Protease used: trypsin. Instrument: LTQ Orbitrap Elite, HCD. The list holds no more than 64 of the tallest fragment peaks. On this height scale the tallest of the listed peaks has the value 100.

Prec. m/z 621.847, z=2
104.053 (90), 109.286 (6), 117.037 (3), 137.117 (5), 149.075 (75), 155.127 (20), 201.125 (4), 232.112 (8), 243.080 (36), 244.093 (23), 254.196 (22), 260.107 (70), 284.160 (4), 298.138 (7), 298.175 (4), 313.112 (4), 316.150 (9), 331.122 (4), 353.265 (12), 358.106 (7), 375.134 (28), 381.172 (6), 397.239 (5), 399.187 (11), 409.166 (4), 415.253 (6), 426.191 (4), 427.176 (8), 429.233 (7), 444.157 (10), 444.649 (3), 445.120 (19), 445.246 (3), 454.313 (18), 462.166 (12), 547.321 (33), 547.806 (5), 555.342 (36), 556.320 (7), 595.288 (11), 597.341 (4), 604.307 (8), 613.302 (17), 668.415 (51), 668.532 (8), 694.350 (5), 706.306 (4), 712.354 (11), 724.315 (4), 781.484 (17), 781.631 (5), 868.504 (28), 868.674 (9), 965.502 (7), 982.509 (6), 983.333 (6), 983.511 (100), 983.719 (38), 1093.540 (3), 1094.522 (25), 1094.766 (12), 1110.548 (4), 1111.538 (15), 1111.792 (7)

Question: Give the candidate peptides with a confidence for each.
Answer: MQDSILTTVVK[Label:13C(6)15N(2)]
Certainty: confident, 99%
Alternative assignments: none

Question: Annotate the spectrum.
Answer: 104.053 is immonium M; 137.117 is y1-H2O; 155.127 is y1; 232.112 is a2; 243.080 is b2-NH3; 254.196 is y2; 260.107 is b2; 298.138 is DSI-H2O internal; 313.112 is QDS-H2O internal; 316.150 is DSI internal; 331.122 is QDS internal; 353.265 is y3; 358.106 is b3-NH3; 375.134 is b3; 415.253 is SILT internal; 429.233 is DSIL internal; 444.157 is b4-H2O; 454.313 is y4; 462.166 is b4; 547.321 is y10-H2O++

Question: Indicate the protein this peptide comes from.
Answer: Thioredoxin/glutathione peroxidase BtuE (btuE, P06610), residues 1 to 11.

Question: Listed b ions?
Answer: b2, b3 and b4.